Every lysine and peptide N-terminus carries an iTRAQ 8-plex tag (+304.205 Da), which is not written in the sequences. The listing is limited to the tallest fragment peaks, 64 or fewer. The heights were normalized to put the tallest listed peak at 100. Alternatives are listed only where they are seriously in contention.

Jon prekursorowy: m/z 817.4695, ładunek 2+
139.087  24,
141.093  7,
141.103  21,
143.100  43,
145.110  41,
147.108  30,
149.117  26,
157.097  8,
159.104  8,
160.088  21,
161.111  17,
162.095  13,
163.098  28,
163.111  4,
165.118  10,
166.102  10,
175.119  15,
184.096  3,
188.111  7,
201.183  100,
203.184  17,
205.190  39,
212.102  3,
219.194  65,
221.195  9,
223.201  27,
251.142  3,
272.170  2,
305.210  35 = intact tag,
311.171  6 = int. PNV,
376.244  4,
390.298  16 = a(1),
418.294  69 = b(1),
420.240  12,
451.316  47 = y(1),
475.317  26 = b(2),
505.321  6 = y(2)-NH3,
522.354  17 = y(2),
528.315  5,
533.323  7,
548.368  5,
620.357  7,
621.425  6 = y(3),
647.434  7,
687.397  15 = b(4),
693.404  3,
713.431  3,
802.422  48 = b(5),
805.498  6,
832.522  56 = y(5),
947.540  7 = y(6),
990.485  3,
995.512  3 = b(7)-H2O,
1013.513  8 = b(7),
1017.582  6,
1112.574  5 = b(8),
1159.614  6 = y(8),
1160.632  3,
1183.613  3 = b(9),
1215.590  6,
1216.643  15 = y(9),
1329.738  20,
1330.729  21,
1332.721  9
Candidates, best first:
#1 LGPDDPNVAK - 0.99
Modified residues: only the fixed ones | Elemental formula: C58[13C]14H120N18[15N]2O22 | Matched intensity: 35% | Bonds covered: 7 of 9 | Measured neutral mass: 1632.924 Da | Stretches of unproven order: P3-D4, P6-N7

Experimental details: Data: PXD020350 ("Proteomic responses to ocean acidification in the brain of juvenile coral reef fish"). Sample source (organism): Acanthochromis polyacanthus. Recorded for this sample: material: whole brain; time: juvenile, 5 weeks old; extract: protein, tryptic peptides, SCX fractionated; mixed channels: control and elevated CO2 (short-term, long-term, inter-generational) for sensitive and tolerant parental phenotypes. The proteins underwent trypsin digestion. The instrument in this experiment was Q Exactive HF.